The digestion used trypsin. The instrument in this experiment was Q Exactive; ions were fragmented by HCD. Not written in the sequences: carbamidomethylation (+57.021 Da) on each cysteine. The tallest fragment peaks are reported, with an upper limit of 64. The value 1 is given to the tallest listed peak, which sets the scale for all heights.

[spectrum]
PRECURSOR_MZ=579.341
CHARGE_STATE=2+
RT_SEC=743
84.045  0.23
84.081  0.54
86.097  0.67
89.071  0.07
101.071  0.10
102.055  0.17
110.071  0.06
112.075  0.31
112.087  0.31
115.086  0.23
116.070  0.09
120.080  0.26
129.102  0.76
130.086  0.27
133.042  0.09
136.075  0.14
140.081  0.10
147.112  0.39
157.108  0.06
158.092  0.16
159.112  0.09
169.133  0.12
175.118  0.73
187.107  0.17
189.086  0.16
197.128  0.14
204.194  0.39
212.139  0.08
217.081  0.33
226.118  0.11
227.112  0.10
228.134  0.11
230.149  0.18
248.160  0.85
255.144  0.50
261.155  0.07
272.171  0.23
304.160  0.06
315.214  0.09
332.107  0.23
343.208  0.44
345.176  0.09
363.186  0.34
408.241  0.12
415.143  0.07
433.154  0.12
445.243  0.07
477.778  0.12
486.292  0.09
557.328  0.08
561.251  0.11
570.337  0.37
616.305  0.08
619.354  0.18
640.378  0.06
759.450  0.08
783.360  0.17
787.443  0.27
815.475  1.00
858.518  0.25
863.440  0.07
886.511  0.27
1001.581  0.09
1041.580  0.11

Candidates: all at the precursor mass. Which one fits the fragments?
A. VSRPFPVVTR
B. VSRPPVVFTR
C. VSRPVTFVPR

(C)

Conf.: almost certain, 99%
Peaks accounted for: y1 175.118, y2 272.171, y5 619.354, y7 815.475, y7++ 408.241, y8++ 486.292, b2 187.107, b3 343.208, b6 640.378, b7 787.443, b8 886.511, y1-H2O 157.108, y1-NH3 158.092, y2-NH3 255.144, y8-NH3++ 477.778, y9-NH3 1041.580, a2 159.112, a3 315.214, a7 759.450, a8 858.518, p-H2O++ 570.337, internal-PVTF 445.243, immonium R-NH3 112.087, immonium F 120.080